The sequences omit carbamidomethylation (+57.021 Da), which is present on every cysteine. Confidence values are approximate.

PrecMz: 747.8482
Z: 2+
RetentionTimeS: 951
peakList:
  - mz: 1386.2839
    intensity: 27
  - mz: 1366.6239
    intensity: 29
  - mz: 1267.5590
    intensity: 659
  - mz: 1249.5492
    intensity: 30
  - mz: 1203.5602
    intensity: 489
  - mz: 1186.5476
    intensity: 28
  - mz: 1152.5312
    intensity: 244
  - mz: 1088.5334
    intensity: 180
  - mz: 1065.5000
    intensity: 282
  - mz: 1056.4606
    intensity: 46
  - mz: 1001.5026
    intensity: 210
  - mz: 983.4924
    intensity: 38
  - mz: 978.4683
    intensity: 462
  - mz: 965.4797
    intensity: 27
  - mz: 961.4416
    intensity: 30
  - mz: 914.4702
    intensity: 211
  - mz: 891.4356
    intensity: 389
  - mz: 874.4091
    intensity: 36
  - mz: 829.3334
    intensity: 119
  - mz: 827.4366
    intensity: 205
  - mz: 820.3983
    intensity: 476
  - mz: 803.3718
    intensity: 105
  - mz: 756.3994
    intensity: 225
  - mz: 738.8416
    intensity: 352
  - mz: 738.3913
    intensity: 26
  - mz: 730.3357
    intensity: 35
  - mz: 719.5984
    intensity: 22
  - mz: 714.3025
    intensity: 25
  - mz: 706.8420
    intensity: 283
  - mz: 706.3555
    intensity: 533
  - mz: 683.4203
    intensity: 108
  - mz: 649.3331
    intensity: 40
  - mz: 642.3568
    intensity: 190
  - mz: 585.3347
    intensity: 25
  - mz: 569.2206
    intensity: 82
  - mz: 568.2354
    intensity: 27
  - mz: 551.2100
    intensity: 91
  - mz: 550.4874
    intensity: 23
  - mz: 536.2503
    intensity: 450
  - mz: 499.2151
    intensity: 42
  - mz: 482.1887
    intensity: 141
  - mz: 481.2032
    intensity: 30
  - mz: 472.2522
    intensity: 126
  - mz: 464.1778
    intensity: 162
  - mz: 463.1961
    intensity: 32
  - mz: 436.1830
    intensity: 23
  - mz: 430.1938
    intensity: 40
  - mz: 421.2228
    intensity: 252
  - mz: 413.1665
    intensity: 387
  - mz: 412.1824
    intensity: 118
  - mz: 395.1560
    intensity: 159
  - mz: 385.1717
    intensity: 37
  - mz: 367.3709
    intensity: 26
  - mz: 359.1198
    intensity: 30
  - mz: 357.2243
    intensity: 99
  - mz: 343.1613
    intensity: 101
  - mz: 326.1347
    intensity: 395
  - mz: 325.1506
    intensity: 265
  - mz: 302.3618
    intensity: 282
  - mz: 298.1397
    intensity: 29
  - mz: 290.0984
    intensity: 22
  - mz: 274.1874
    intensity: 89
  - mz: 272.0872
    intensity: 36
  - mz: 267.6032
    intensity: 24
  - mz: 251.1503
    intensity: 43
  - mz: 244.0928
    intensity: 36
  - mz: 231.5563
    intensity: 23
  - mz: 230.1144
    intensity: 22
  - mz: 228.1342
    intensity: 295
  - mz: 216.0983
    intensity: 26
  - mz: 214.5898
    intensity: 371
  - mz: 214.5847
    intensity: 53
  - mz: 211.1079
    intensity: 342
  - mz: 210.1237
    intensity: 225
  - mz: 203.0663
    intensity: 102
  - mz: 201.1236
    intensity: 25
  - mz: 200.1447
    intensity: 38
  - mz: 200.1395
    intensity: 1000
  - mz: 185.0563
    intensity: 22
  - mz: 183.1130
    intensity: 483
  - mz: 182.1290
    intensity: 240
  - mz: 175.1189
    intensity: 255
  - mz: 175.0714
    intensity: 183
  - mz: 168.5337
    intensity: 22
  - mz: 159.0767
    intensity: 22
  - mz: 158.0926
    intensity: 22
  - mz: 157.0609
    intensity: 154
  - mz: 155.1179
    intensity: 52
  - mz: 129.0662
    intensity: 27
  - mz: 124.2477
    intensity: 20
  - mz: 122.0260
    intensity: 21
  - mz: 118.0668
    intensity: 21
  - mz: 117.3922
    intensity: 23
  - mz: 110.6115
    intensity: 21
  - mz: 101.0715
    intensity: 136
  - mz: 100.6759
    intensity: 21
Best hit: QVDSSSANGIDM[+15.9949]VR
Estimated confidence: 0.99
Modifications: oxidation on M12
Elemental formula: C58H99N19O25S
Mass error: +2.6 ppm
Explained intensity: 76%
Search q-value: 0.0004
Order taken from the database: none
Explained peaks: 101.0715 -> a1 | 157.0609 -> int SS-H2O | 158.0926 -> y1-NH3 | 159.0767 -> int SA | 175.0714 -> int SS | 175.1189 -> y1 | 185.0563 -> int DS-H2O | 200.1395 -> a2 | 203.0663 -> int DS | 210.1237 -> b2-H2O | 211.1079 -> b2-NH3 | 228.1342 -> b2 | 272.0872 -> int DSS-H2O | 274.1874 -> y2 | 290.0984 -> int DSS | 325.1506 -> b3-H2O | 326.1347 -> b3-NH3 | 343.1613 -> b3 | 357.2243 -> y3-CH4SO | 412.1824 -> b4-H2O | 413.1665 -> b4-NH3 | 421.2228 -> y3 | 430.1938 -> b4 | 472.2522 -> y4-CH4SO | 499.2151 -> b5-H2O | 536.2503 -> y4 | 585.3347 -> y5-CH4SO | 642.3568 -> y6-CH4SO | 649.3331 -> y5 | 706.3555 -> y6 | 738.8416 -> prec-H2O++ | 756.3994 -> y7-CH4SO | 803.3718 -> y7-NH3 | 820.3983 -> y7 | 827.4366 -> y8-CH4SO | 829.3334 -> b9-NH3 | 874.4091 -> y8-NH3 | 891.4356 -> y8 | 914.4702 -> y9-CH4SO | 961.4416 -> y9-NH3 | 978.4683 -> y9 | 1001.5026 -> y10-CH4SO | 1056.4606 -> b11-H2O | 1065.5000 -> y10 | 1088.5334 -> y11-CH4SO | 1152.5312 -> y11 | 1203.5602 -> y12-CH4SO | 1249.5492 -> y12-H2O | 1267.5590 -> y12 | 1366.6239 -> y13

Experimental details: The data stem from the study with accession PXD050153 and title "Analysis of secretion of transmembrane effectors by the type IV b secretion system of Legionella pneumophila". Source species: Legionella pneumophila. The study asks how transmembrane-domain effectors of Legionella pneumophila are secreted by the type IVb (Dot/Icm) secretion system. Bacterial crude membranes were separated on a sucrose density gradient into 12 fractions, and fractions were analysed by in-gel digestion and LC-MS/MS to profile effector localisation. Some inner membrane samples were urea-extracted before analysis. The proteins underwent trypsin digestion. Note that the data were acquired on Q Exactive with HCD fragmentation.